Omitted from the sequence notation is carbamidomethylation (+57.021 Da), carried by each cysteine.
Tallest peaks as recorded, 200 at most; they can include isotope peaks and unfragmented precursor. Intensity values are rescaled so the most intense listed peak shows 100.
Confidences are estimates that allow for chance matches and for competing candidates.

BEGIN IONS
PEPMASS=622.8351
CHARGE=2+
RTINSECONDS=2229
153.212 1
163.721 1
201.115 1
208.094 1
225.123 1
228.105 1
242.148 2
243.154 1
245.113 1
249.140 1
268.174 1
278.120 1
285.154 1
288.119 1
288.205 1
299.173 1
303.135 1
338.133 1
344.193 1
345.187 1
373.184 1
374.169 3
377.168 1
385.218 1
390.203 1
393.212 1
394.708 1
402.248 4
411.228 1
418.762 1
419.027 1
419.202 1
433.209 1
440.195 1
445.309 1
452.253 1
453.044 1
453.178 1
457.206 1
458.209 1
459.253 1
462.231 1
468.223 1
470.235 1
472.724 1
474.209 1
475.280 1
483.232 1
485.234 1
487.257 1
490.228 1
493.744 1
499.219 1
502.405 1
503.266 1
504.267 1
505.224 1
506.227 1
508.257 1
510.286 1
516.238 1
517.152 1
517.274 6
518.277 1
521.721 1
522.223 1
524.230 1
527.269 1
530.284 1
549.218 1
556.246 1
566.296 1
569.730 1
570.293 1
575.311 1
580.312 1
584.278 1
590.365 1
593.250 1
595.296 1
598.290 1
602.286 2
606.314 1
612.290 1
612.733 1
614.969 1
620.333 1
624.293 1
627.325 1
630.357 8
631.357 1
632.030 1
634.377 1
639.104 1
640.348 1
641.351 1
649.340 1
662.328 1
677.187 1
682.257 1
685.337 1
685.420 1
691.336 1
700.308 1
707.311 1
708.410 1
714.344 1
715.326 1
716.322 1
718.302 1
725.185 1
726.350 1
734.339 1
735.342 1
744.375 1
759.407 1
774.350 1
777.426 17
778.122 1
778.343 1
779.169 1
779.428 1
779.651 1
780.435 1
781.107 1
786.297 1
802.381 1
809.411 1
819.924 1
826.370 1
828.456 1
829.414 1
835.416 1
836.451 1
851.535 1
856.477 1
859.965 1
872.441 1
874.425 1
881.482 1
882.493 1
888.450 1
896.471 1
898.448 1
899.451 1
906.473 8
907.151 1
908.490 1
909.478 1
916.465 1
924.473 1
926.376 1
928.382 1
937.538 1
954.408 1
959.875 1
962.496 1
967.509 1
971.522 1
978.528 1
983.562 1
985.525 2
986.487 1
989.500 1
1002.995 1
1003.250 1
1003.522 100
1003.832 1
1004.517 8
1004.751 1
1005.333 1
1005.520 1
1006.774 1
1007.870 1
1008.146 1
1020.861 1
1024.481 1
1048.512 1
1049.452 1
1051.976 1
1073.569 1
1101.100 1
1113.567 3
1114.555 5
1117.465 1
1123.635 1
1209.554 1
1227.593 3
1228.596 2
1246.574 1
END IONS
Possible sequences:
1. LQPEFIDNIR (near certain, 99%)
Elemental formula: C56H89N15O17
Mass error: -0.4 ppm
Matched intensity: 78%
Bonds covered: 8 of 9
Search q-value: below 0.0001
Order taken from the database: I9-R10
Fragment ions:
225.123 b2-NH3
242.148 b2
243.154 b2 isotope
288.205 y2
374.169 internal-PEF
385.218 y3-NH3
390.203 internal-EFI
402.248 y3
487.257 internal-PEFI
490.228 internal-FIDN
517.274 y4
518.277 y4 isotope
566.296 y9²⁺
598.290 b5-NH3
602.286 internal-PEFID
630.357 y5
631.357 y5 isotope
716.322 internal-PEFIDN
777.426 y6
888.450 y7-H2O
906.473 y7
986.487 y8-NH3
1003.522 y8
1004.517 y8 isotope
1005.520 y8 2nd isotope
1113.567 y9-H2O
1114.555 y9-NH3

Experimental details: In terms of species, the sample is from Flavobacterium johnsoniae. Membranes pelleted by ultracentrifugation, inner membrane solubilized with N-lauroylsarcosine; FASP trypsin digestion; nanoElute2 60 min gradient, C18 25 cm column; timsTOF Pro PASEF; PEAKS label-free quantification. The proteins were cleaved with trypsin. Tandem mass spectra were obtained on timsTOF Pro.